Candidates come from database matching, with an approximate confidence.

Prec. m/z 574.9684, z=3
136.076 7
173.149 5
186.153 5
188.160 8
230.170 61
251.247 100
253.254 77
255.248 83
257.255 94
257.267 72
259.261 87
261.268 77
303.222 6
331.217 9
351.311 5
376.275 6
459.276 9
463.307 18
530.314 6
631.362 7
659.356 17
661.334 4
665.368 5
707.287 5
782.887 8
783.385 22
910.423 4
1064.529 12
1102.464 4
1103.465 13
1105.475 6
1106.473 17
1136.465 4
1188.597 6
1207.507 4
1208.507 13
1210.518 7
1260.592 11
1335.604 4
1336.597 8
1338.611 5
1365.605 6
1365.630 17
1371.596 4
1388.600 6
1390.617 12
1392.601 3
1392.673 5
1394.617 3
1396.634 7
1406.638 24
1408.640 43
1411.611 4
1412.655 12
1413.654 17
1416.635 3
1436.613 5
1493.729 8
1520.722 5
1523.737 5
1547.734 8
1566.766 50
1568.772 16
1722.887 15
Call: [TMT6plex]-TQAEITYSDSK[TMT6plex], carrying a sodium ion in place of a proton (+21.982 Da) at an undetermined site, 40%
Peaks accounted for: 230.17 (cleaved tag); 463.31 (y2); 659.36 (b4); 1722.89 (p); 1260.59 (b9); 459.28 (b2); 331.22 (b1); 136.08 (imm. Y); 631.36 (a4); 530.31 (b3); 376.28 (y1); 303.22 (a1); 1392.67 (y10)

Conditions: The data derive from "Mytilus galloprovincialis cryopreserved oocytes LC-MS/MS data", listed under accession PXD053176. The sample derives from Mytilus galloprovincialis. The sample: material: oocytes; multiplexed conditions: seawater control, DMSO 1.5 M, ethylene glycol 1.5 M, each cryoprotectant with flash freezing or monitored slow freezing; fraction: 3. Digestion of the proteins employed trypsin. Data acquired on LTQ Orbitrap Elite.